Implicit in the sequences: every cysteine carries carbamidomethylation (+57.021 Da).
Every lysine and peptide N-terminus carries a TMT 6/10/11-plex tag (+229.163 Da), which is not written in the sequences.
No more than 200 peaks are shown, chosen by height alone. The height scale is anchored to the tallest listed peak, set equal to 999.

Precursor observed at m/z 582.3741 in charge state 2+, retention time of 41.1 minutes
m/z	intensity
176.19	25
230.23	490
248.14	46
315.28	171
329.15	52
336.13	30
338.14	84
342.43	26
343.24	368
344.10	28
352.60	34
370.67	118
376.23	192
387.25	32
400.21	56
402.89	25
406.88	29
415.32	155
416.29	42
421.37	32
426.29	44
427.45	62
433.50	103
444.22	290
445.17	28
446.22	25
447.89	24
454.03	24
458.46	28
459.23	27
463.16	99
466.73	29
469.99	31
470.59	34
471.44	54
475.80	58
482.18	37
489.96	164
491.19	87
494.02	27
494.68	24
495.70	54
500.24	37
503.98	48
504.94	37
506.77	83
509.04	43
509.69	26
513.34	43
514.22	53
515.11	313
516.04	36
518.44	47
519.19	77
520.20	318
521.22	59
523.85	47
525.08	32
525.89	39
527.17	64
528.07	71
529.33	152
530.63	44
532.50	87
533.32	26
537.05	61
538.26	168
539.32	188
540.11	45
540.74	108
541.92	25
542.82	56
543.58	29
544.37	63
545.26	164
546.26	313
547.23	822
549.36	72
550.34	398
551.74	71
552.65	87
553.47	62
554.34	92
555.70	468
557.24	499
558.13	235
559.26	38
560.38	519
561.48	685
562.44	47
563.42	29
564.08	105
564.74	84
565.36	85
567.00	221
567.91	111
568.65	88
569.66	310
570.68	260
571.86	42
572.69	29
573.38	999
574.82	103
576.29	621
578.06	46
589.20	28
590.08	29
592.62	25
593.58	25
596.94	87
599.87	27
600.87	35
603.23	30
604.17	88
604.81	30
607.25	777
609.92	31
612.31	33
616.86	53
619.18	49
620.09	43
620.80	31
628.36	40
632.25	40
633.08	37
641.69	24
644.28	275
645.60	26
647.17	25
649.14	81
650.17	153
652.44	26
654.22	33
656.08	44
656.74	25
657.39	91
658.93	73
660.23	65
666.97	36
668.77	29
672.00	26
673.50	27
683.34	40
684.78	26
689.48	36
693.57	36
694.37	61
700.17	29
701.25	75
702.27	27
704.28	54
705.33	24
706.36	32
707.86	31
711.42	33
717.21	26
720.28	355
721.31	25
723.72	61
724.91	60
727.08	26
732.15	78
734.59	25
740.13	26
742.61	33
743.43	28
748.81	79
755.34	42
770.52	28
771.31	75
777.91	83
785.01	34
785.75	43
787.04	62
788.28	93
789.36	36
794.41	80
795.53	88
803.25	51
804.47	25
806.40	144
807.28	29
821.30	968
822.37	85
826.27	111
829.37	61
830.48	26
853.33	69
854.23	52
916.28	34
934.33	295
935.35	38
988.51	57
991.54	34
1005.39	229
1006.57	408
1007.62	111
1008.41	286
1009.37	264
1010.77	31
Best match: LTISGSK
Match probability: 0.99
Mods: only the fixed ones; Formula: C46[13C]8H96N10[15N]2O15; Calculated monoisotopic mass: 1162.7327 Da; Share of listed intensity explained: 28%; Species: Mus musculus; Neutral mass: 1162.734 Da; Residues whose order the peaks leave open: none
Assigned peaks:
y1 376.23
y2 463.16
y3 520.20
y4 607.25
y5 720.28
y6 821.30
b1 343.24
b2 444.22
b3 557.24
b4 644.28
b6 788.28
y4-H2O 589.20
b3-H2O 539.32
b5-H2O 683.34
a3 529.33
prec-H2O++ 573.38
y3 M+1 521.22
b3 M+1 558.13
y5 M+1 721.31
b6 M+1 789.36
y6 M+1 822.37

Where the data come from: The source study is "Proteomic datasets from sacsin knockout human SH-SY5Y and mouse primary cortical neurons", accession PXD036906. Sample source (organism): Mus musculus. Cleaved with trypsin. How were the ions fragmented? By CID. Fragment tolerance: 0.5 m/z.